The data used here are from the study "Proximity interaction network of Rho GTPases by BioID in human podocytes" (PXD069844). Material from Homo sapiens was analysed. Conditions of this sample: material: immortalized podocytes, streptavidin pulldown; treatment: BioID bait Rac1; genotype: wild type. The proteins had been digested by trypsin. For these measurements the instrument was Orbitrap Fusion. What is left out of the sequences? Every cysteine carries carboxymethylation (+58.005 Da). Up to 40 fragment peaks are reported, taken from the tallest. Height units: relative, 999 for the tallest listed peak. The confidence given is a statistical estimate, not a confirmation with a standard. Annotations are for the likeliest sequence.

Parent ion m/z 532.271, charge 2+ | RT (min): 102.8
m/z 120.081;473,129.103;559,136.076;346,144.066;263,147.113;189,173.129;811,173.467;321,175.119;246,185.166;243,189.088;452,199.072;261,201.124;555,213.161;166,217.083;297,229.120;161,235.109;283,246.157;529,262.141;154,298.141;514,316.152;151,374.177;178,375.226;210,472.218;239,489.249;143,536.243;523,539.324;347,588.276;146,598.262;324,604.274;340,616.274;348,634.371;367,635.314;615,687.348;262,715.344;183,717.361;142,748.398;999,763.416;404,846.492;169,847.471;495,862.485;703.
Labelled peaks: {"y1 +K": 147.113, "y2 +D": 262.141, "y3 +L": 375.226, "y4 +C": 536.243, "y5 +V": 635.314, "y6 +L": 748.398, "y7 +V": 847.471, "b2 +DT": 217.083, "b3 +V": 316.152, "y1-H2O": 129.103, "b2-H2O": 199.072, "b3-H2O": 298.141, "a2": 189.088, "internal LVC": 374.177}
Potential peptides:
1) DTVLVCLDK, probability 99%
Formula: C45H78N10O17S
Calculated monoisotopic mass: 1062.5267 Da
Bond coverage: 7 of 8
From protein: Mitogen-activated protein kinase kinase kinase kinase 5 (MAP4K5, Q9Y4K4)
Position in protein: 737-745
Taxon: Homo sapiens